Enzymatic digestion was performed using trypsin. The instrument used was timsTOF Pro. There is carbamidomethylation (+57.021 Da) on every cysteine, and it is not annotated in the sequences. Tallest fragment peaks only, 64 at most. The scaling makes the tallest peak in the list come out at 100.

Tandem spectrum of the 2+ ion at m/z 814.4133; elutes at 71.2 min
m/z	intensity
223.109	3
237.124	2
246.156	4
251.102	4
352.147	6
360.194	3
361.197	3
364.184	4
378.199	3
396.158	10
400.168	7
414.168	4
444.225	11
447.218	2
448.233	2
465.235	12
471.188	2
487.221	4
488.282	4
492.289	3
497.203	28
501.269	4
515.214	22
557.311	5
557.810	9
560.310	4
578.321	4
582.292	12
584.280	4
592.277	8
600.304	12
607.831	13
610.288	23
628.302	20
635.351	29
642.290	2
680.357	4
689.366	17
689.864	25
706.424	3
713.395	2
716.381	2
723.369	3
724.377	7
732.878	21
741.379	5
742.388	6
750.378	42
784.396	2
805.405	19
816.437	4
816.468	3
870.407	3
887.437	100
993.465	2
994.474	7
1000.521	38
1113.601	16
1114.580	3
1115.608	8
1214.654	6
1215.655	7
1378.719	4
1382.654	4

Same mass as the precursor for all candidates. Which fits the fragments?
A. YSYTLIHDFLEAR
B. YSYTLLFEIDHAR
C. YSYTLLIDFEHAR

Pick A, YSYTLIHDFLEAR. Ion types: b and y; matched: 20 for A, 16 for B and 16 for C.

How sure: very high, 99%
Marked peaks: {"a2": 223.11, "y2": 246.16, "b2": 251.10, "int SYT": 352.15, "int YTL-18": 360.19, "int YTL": 378.20, "b3-18": 396.16, "b3": 414.17, "y7^2": 444.23, "int SYTL": 465.24, "a4": 487.22, "y4": 488.28, "b4-18": 497.20, "b4": 515.21, "y9^2": 557.31, "a5": 600.30, "y10^2": 607.83, "b5-18": 610.29, "b5": 628.30, "y5": 635.35, "y11-18^2": 680.36, "y11^2": 689.37, "y11^2 isotope": 689.86, "b6-18": 723.37, "y12^2": 732.88, "b6": 741.38, "y6": 750.38, "precursor-18^2": 805.41, "y7-17": 870.41, "y7": 887.44, "b8": 993.47, "y8": 1000.52, "y9": 1113.60, "y10": 1214.65, "y10 isotope": 1215.66, "b11": 1382.65}